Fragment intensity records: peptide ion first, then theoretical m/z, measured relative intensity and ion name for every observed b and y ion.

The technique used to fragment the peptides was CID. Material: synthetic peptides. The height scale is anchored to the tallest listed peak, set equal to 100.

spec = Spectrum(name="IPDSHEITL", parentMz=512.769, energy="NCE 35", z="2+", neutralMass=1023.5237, msms=[
    (211.144,3,"b2"),
    (233.150,38,"y2"),
    (326.171,4,"b3"),
    (340.156,4,"b6²⁺"),
    (346.234,2,"y3"),
    (396.698,12,"b7²⁺"),
    (447.222,64,"b8²⁺"),
    (456.227,100,"y8²⁺"),
    (475.276,2,"y4"),
    (550.262,5,"b5"),
    (679.305,18,"b6"),
    (699.367,2,"y6"),
    (792.389,70,"b7"),
    (814.394,11,"y7"),
    (893.436,18,"b8"),
    (911.447,22,"y8")
])

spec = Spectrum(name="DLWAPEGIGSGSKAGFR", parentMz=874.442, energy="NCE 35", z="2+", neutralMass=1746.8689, msms=[
    (379.209,4,"y3"),
    (415.198,16,"b3"),
    (450.246,5,"y4"),
    (486.235,16,"b4"),
    (518.780,7,"y11²⁺"),
    (578.341,2,"y5"),
    (583.287,4,"b5"),
    (631.828,52,"y13²⁺"),
    (665.373,3,"y6"),
    (667.347,31,"y14²⁺"),
    (712.330,1,"b6"),
    (722.394,8,"y7"),
    (760.386,32,"y15²⁺"),
    (769.352,3,"b7"),
    (809.426,9,"y8"),
    (816.928,36,"y16²⁺"),
    (866.448,48,"y9"),
    (882.436,2,"b8"),
    (939.457,1,"b9"),
    (979.532,5,"y10"),
    (1036.553,20,"y11"),
    (1165.596,4,"y12"),
    (1262.649,100,"y13"),
    (1333.686,15,"y14"),
    (1369.675,2,"b14"),
    (1573.765,1,"b16")
])

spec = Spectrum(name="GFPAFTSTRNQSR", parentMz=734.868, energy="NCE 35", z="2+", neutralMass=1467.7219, msms=[
    (262.151,3,"y2"),
    (302.150,5,"b3"),
    (373.187,8,"b4"),
    (381.204,2,"y6²⁺"),
    (390.210,4,"y3"),
    (424.720,1,"y7²⁺"),
    (475.244,6,"y8²⁺"),
    (483.246,1,"b9²⁺"),
    (504.252,26,"y4"),
    (520.255,6,"b5"),
    (540.267,5,"b10²⁺"),
    (548.778,7,"y9²⁺"),
    (584.297,4,"y10²⁺"),
    (604.296,7,"b11²⁺"),
    (621.303,5,"b6"),
    (632.823,100,"y11²⁺"),
    (647.812,2,"b12²⁺"),
    (660.354,3,"y5"),
    (706.357,9,"y12²⁺"),
    (708.335,5,"b7"),
    (761.401,6,"y6"),
    (848.433,4,"y7"),
    (949.481,6,"y8"),
    (965.484,11,"b9"),
    (1079.527,50,"b10"),
    (1096.549,4,"y9"),
    (1167.587,2,"y10"),
    (1207.585,9,"b11"),
    (1264.639,4,"y11"),
    (1294.617,20,"b12")
])

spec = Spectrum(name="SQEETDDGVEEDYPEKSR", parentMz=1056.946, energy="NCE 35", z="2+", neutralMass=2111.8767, msms=[
    (390.246,5,"y3"),
    (474.183,4,"b4"),
    (519.289,2,"y4"),
    (575.231,3,"b5"),
    (616.341,38,"y5"),
    (626.296,1,"y10²⁺"),
    (654.807,7,"y11²⁺"),
    (690.258,8,"b6"),
    (712.320,2,"y12²⁺"),
    (769.834,6,"y13²⁺"),
    (779.405,100,"y6"),
    (805.285,15,"b7"),
    (820.358,7,"y14²⁺"),
    (862.306,2,"b8"),
    (884.879,11,"y15²⁺"),
    (894.432,17,"y7"),
    (926.374,3,"b16²⁺"),
    (949.400,18,"y16²⁺"),
    (961.375,11,"b9"),
    (1013.430,2,"y17²⁺"),
    (1023.474,22,"y8"),
    (1090.417,6,"b10"),
    (1152.517,40,"y9"),
    (1219.460,3,"b11"),
    (1251.585,5,"y10"),
    (1308.607,100,"y11"),
    (1334.487,27,"b12"),
    (1423.634,44,"y12"),
    (1497.550,7,"b13"),
    (1538.661,12,"y13"),
    (1639.708,8,"y14"),
    (1723.645,2,"b15"),
    (1768.751,2,"y15"),
    (1851.740,2,"b16"),
    (1897.793,2,"y16"),
    (1938.772,4,"b17")
])

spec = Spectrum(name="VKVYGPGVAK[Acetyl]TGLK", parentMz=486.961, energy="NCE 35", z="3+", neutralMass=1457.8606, msms=[
    (147.113,3,"y1"),
    (228.171,8,"b2"),
    (260.197,5,"y2"),
    (294.689,6,"y5²⁺"),
    (317.218,10,"y3"),
    (322.692,3,"b6²⁺"),
    (327.239,3,"b3"),
    (330.208,44,"y6²⁺"),
    (351.203,8,"b7²⁺"),
    (379.742,17,"y7²⁺"),
    (400.737,52,"b8²⁺"),
    (408.253,1,"y8²⁺"),
    (418.266,27,"y4"),
    (436.255,19,"b9²⁺"),
    (456.779,10,"y9²⁺"),
    (490.302,2,"b4"),
    (521.308,18,"b10²⁺"),
    (547.324,7,"b5"),
    (566.822,11,"y11²⁺"),
    (571.832,9,"b11²⁺"),
    (588.372,48,"y5"),
    (600.343,5,"b12²⁺"),
    (616.356,17,"y12²⁺"),
    (644.377,3,"b6"),
    (656.885,15,"b13²⁺"),
    (659.409,100,"y6"),
    (680.403,9,"y13²⁺"),
    (701.398,27,"b7"),
    (758.477,8,"y7"),
    (800.466,22,"b8"),
    (815.499,10,"y8"),
    (871.504,2,"b9")
])

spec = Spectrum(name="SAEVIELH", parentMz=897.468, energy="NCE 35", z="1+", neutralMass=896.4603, msms=[
    (269.161,8,"y2"),
    (288.119,5,"b3"),
    (387.187,14,"b4"),
    (398.203,22,"y3"),
    (500.271,18,"b5"),
    (511.287,15,"y4"),
    (610.356,24,"y5"),
    (629.314,100,"b6"),
    (739.398,11,"y6"),
    (742.398,77,"b7")
])

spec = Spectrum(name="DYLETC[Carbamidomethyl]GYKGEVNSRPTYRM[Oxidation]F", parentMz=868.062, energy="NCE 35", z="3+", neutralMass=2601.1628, msms=[
    (279.098,13,"b2"),
    (392.182,9,"b3"),
    (521.224,4,"b4"),
    (643.819,13,"y10²⁺"),
    (736.851,35,"y12²⁺"),
    (800.899,26,"y13²⁺"),
    (808.849,35,"b14²⁺"),
    (830.387,48,"y6"),
    (882.430,9,"y14²⁺"),
    (886.899,4,"b15²⁺"),
    (910.941,52,"y15²⁺"),
    (990.956,61,"y16²⁺"),
    (1002.387,9,"b8"),
    (1041.480,100,"y17²⁺"),
    (1106.001,78,"y18²⁺"),
    (1130.482,22,"b9"),
    (1145.531,4,"b19²⁺"),
    (1162.544,26,"y19²⁺"),
    (1316.546,9,"b11")
])

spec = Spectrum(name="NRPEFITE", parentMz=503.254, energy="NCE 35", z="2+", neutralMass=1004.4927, msms=[
    (148.060,12,"y1"),
    (249.108,76,"y2"),
    (271.151,15,"b2"),
    (322.661,2,"b5²⁺"),
    (362.192,17,"y3"),
    (379.203,4,"b6²⁺"),
    (429.727,68,"b7²⁺"),
    (446.232,3,"y7²⁺"),
    (497.247,9,"b4"),
    (644.315,17,"b5"),
    (735.356,19,"y6"),
    (757.399,100,"b6"),
    (858.447,44,"b7")
])

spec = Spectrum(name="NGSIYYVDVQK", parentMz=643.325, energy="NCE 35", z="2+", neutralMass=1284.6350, msms=[
    (259.104,8,"b3"),
    (275.171,3,"y2"),
    (372.188,10,"b4"),
    (374.240,5,"y3"),
    (457.735,2,"y7²⁺"),
    (489.267,30,"y4"),
    (514.277,3,"y8²⁺"),
    (535.251,9,"b5"),
    (557.793,2,"y9²⁺"),
    (586.303,2,"y10²⁺"),
    (588.335,23,"y5"),
    (698.314,5,"b6"),
    (751.398,47,"y6"),
    (797.383,9,"b7"),
    (912.410,3,"b8"),
    (914.462,100,"y7"),
    (1011.478,3,"b9"),
    (1027.546,25,"y8"),
    (1114.578,5,"y9"),
    (1139.537,5,"b10")
])

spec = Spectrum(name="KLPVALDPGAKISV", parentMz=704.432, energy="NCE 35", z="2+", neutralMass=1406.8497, msms=[
    (242.186,3,"b2"),
    (438.307,2,"b4"),
    (446.297,3,"y4"),
    (450.263,2,"y9²⁺"),
    (481.787,4,"b10²⁺"),
    (509.345,3,"b5"),
    (545.835,7,"b11²⁺"),
    (574.356,1,"y6"),
    (583.843,36,"y12²⁺"),
    (602.377,44,"b12²⁺"),
    (622.429,10,"b6"),
    (640.385,14,"y13²⁺"),
    (645.893,38,"b13²⁺"),
    (671.409,100,"y7"),
    (737.456,90,"b7"),
    (786.436,9,"y8"),
    (899.520,4,"y9"),
    (962.567,18,"b10"),
    (970.557,9,"y10"),
    (1069.625,2,"y11"),
    (1090.662,8,"b11"),
    (1166.678,28,"y12"),
    (1203.746,2,"b12"),
    (1279.762,2,"y13")
])

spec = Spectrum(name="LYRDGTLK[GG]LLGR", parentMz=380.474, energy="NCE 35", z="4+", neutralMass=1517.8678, msms=[
    (173.116,3,"y3²⁺"),
    (175.119,1,"y1"),
    (229.658,4,"y4²⁺"),
    (232.140,45,"y2"),
    (274.645,6,"b4²⁺"),
    (277.155,2,"b2"),
    (303.156,1,"b5²⁺"),
    (345.224,63,"y3"),
    (350.727,15,"y5²⁺"),
    (353.680,2,"b6²⁺"),
    (354.529,39,"b8³⁺"),
    (392.224,30,"b9³⁺"),
    (407.269,9,"y6²⁺"),
    (410.222,4,"b7²⁺"),
    (414.914,27,"y10³⁺"),
    (429.919,25,"b10³⁺"),
    (433.256,1,"b3"),
    (457.793,2,"y7²⁺"),
    (458.309,29,"y4"),
    (469.269,100,"y11³⁺"),
    (486.303,3,"y8²⁺"),
    (531.291,15,"b8²⁺"),
    (548.283,2,"b4"),
    (587.833,13,"b9²⁺"),
    (706.352,4,"b6"),
    (819.436,2,"b7")
])

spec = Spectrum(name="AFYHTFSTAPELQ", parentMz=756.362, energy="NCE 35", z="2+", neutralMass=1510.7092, msms=[
    (260.160,8,"y2"),
    (486.256,100,"y4"),
    (519.235,1,"b4"),
    (557.293,24,"y5"),
    (565.777,2,"y10²⁺"),
    (620.283,4,"b5"),
    (626.785,7,"b11²⁺"),
    (647.309,4,"y11²⁺"),
    (658.341,8,"y6"),
    (683.327,28,"b12²⁺"),
    (720.843,3,"y12²⁺"),
    (745.373,4,"y7"),
    (767.351,7,"b6"),
    (854.383,8,"b7"),
    (892.441,1,"y8"),
    (955.431,15,"b8"),
    (993.489,1,"y9"),
    (1026.468,97,"b9"),
    (1130.548,1,"y10"),
    (1252.563,13,"b11"),
    (1365.647,21,"b12")
])